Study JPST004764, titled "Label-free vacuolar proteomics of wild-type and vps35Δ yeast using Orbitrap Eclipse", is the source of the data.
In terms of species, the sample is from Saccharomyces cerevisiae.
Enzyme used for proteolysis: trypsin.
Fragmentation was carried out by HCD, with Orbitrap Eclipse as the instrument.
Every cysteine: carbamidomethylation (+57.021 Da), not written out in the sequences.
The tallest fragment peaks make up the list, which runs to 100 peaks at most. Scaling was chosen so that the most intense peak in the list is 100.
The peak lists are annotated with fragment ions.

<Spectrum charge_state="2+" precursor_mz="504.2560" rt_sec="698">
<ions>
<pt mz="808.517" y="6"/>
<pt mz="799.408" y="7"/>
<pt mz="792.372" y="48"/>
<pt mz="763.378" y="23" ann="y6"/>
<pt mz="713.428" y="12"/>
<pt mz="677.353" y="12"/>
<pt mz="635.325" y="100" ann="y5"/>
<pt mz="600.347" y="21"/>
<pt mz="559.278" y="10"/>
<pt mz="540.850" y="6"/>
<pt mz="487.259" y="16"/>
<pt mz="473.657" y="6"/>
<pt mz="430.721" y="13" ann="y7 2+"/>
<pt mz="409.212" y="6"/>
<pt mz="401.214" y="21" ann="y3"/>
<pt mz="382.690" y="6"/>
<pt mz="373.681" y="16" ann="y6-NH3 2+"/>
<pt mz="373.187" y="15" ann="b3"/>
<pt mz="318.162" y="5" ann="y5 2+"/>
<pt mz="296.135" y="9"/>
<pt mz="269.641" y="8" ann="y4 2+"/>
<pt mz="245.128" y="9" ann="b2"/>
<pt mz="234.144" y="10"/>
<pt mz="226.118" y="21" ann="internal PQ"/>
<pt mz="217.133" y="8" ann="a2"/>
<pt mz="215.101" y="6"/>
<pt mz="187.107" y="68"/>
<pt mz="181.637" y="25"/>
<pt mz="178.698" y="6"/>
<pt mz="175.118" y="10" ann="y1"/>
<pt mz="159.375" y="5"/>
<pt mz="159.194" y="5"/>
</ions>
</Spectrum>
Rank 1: FPQPHPER, 99%
PTMs: none
Chemical formula: C46H66N14O12
Calculated mass: 1006.4985 Da
Error: -1.0 ppm
Explained intensity: 46%
Bond coverage: 6 of 7
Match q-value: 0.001
Protein match: Lanosterol synthase ERG7 (ERG7, P38604)
Species: Saccharomyces cerevisiae
Neutral mass: 1006.497 Da
Residues whose order the peaks leave open: P6-E7